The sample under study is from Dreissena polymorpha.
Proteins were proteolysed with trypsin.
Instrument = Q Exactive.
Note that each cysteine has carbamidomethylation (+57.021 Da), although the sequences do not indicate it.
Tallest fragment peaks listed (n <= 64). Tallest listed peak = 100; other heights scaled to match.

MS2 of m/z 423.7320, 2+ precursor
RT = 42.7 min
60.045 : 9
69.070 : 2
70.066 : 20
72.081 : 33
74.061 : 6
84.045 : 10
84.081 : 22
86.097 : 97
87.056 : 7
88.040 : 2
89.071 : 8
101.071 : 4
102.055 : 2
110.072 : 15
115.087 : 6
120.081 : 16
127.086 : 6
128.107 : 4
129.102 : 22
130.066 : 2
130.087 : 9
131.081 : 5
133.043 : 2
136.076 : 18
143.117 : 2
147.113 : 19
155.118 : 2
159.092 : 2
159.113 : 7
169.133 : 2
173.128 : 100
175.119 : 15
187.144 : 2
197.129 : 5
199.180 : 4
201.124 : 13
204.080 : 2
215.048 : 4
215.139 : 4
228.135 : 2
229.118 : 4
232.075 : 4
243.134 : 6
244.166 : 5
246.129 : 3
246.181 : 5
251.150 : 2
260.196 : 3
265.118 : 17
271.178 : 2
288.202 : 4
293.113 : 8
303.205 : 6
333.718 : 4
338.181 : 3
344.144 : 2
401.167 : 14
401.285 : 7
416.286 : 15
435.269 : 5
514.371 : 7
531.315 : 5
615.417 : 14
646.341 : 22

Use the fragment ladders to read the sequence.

The precursor is at m/z 423.7320, its charge is 2+, and its neutral mass is 845.449 Da.

Reading from the C-terminal end, the y series starts at water plus a proton (19.018):
y1 147.113: +128.095 = K
y2 246.181: +99.068 = V
y3 303.205: +57.024 = G
y4 416.286: +113.081 = L/I
y5 531.315: +115.029 = D
y6 646.341: +115.026 = D
What is left from the last y ion to MH+: 200.12 = a gap consistent with L/I + S, or T + V

Result: (200.12 Da)DDLGVK, incomplete where a mass is shown. Read L as L or I.

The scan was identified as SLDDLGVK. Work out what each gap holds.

200.12 Da is SL, whose residues add up to 200.116.
Total: 845.449 Da calculated, 845.449 Da from the precursor.

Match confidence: 0.99
Fragment matches:
147.11,y1
246.18,y2
303.21,y3
416.29,y4
531.32,y5
646.34,y6
201.12,b2
129.10,y1-H2O
130.09,y1-NH3
60.05,a1
173.13,a2
229.12,int LD
344.14,int LDD
401.17,int DDLG
72.08,immonium V
84.08,immonium K-NH3
86.10,immonium L/I
88.04,immonium D